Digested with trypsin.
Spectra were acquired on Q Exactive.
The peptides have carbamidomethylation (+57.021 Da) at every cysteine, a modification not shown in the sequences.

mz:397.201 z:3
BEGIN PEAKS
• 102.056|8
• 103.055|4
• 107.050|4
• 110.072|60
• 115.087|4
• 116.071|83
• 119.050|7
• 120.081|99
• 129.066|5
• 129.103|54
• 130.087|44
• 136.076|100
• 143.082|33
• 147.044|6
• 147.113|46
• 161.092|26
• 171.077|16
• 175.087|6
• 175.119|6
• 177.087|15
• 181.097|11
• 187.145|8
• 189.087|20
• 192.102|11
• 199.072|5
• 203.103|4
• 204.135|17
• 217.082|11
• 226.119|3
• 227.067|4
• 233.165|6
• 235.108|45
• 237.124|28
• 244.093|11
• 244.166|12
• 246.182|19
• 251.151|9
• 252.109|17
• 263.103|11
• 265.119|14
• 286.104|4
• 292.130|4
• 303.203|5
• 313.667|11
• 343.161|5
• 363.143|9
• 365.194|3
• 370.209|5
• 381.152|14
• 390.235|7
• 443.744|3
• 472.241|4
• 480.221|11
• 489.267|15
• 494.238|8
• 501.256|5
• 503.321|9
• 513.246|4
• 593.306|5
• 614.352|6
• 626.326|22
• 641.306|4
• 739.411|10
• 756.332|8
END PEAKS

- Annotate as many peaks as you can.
  imm E at 102.056; imm H at 110.072; imm F at 120.081; y1-18 at 129.103; y1-17 at 130.087; y1 at 147.113; a2 at 161.092; b2-18 at 171.077; b2 at 189.087; y2 at 246.182; b3-18 at 286.104; y5(2+) at 313.667; int. NEV at 343.161; int. HNE-18 at 363.143; int. LHN at 365.194; y6(2+) at 370.209; int. HNE at 381.152; y7(2+) at 443.744; y4-17 at 472.241; int. HNEV at 480.221; y4 at 489.267; int. LHNE at 494.238; y8(2+) at 501.256; int. DFLH at 513.246; y5 at 626.326; y6 at 739.411

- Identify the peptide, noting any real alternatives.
  STDFLHNEVK (0.99)

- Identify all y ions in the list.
  y1, y2, y4, y5, y6, y7 and y8.